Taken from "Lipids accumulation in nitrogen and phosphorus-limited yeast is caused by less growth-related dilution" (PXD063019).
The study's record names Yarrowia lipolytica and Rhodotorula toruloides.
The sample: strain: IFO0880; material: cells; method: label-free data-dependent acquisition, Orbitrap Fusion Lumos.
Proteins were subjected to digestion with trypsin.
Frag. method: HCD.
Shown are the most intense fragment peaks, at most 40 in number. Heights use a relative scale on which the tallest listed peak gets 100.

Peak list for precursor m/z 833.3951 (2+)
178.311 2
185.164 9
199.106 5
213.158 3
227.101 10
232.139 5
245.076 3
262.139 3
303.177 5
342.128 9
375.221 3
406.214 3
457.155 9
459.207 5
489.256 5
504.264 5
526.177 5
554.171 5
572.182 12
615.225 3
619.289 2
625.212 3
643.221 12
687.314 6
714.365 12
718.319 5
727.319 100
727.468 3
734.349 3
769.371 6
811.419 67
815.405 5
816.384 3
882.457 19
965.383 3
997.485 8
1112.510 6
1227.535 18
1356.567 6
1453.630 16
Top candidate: LVPEDDDAPPQWAGR, very high, 99%
Modifications: none
Molecular formula: C73H108N20O25
Precursor mass error: -2.3 ppm
Share of listed intensity explained: 84%
Bonds covered: 11 of 14
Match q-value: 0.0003
Source protein: Voltage gated chloride channel domain-containing protein (FGENESH: predicted gene_8.508, A0A0K3CJH0)
Position in protein: 225-239
Observed mass: 1664.776 Da
Assignments: 185.164 a2, 199.106 int PE-CO, 213.158 b2, 227.101 int PE, 232.139 y2, 245.076 int ED, 303.177 y3, 342.128 int PED, 406.214 y7++, 457.155 int PEDD, 489.256 y4, 572.182 int PEDDD, 643.221 int PEDDDA, 714.365 y6, 718.319 y13-H2O++, 727.319 y13++, 811.419 y7, 882.457 y8, 997.485 y9, 1112.510 y10, 1227.535 y11, 1356.567 y12, 1453.630 y13